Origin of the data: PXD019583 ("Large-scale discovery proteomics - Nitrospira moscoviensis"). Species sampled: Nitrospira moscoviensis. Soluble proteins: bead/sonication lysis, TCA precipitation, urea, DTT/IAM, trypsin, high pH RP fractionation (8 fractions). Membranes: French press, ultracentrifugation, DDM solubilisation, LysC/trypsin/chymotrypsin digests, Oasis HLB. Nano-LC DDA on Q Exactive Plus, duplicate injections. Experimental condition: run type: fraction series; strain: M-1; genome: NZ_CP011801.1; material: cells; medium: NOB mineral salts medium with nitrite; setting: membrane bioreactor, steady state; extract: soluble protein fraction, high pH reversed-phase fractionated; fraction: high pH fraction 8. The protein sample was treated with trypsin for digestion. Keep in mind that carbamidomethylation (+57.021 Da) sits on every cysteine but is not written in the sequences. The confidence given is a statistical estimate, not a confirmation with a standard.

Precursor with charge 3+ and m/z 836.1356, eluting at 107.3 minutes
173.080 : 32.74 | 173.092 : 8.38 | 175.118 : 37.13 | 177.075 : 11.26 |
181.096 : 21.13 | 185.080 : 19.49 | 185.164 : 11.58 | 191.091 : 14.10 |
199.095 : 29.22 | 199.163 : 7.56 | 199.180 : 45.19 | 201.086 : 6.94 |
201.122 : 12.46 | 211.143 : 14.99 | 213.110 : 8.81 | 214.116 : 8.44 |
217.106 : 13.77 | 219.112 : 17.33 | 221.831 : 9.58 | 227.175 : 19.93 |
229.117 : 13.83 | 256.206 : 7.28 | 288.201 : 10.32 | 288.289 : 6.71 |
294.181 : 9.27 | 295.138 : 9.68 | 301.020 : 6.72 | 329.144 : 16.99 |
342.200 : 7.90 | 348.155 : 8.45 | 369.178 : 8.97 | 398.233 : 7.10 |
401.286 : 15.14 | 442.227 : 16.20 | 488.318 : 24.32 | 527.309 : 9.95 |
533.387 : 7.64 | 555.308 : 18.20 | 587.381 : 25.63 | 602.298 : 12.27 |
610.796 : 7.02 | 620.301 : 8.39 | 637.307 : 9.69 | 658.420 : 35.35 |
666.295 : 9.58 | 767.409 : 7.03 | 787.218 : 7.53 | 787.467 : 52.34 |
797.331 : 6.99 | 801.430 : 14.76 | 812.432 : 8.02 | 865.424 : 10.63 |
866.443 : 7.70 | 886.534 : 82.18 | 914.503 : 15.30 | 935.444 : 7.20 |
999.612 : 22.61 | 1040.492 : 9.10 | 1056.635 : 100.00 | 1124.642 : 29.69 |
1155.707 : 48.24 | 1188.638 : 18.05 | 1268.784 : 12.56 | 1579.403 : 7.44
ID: LIDGGVWANNPTLVGIVEAVSLLR
Probability correct: 0.99
PTMs: none | Formula: C114H188N30O33 | Calculated mass: 2505.3955 Da | Cleavages seen: 17 of 23 | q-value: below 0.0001 | From protein: Putative Patatin-like phospholipase (NITMOv2_3043, A0A0K2GER8) | Species: Nitrospira moscoviensis | Observed mass: 2505.385 Da | Order not fixed by the main ion series: G4-V6, W7-A8, P11-T12
Interpreted peaks:
173.080 : 32.74 <unassigned> | 173.092 : 8.38 <EA-CO internal> | 175.118 : 37.13 <y1> | 177.075 : 11.26 <unassigned> |
181.096 : 21.13 <unassigned> | 185.080 : 19.49 <unassigned> | 185.164 : 11.58 <unassigned> | 191.091 : 14.10 <unassigned> |
199.095 : 29.22 <unassigned> | 199.163 : 7.56 <unassigned> | 199.180 : 45.19 <a2> | 201.086 : 6.94 <EA internal> |
201.122 : 12.46 <SL internal> | 211.143 : 14.99 <unassigned> | 213.110 : 8.81 <unassigned> | 214.116 : 8.44 <GGV internal> |
217.106 : 13.77 <unassigned> | 219.112 : 17.33 <unassigned> | 221.831 : 9.58 <unassigned> | 227.175 : 19.93 <b2> |
229.117 : 13.83 <ID internal> | 256.206 : 7.28 <unassigned> | 288.201 : 10.32 <y2> | 288.289 : 6.71 <unassigned> |
294.181 : 9.27 <unassigned> | 295.138 : 9.68 <unassigned> | 301.020 : 6.72 <unassigned> | 329.144 : 16.99 <DGGV internal> |
342.200 : 7.90 <b3> | 348.155 : 8.45 <unassigned> | 369.178 : 8.97 <unassigned> | 398.233 : 7.10 <unassigned> |
401.286 : 15.14 <y3> | 442.227 : 16.20 <unassigned> | 488.318 : 24.32 <y4> | 527.309 : 9.95 <unassigned> |
533.387 : 7.64 <unassigned> | 555.308 : 18.20 <b6> | 587.381 : 25.63 <y5> | 602.298 : 12.27 <unassigned> |
610.796 : 7.02 <unassigned> | 620.301 : 8.39 <unassigned> | 637.307 : 9.69 <unassigned> | 658.420 : 35.35 <y6> |
666.295 : 9.58 <unassigned> | 767.409 : 7.03 <unassigned> | 787.218 : 7.53 <unassigned> | 787.467 : 52.34 <y7> |
797.331 : 6.99 <unassigned> | 801.430 : 14.76 <unassigned> | 812.432 : 8.02 <b8> | 865.424 : 10.63 <unassigned> |
866.443 : 7.70 <unassigned> | 886.534 : 82.18 <y8> | 914.503 : 15.30 <unassigned> | 935.444 : 7.20 <unassigned> |
999.612 : 22.61 <y9> | 1040.492 : 9.10 <b10> | 1056.635 : 100.00 <y10> | 1124.642 : 29.69 <unassigned> |
1155.707 : 48.24 <y11> | 1188.638 : 18.05 <y23-NH3²⁺> | 1268.784 : 12.56 <y12> | 1579.403 : 7.44 <unassigned>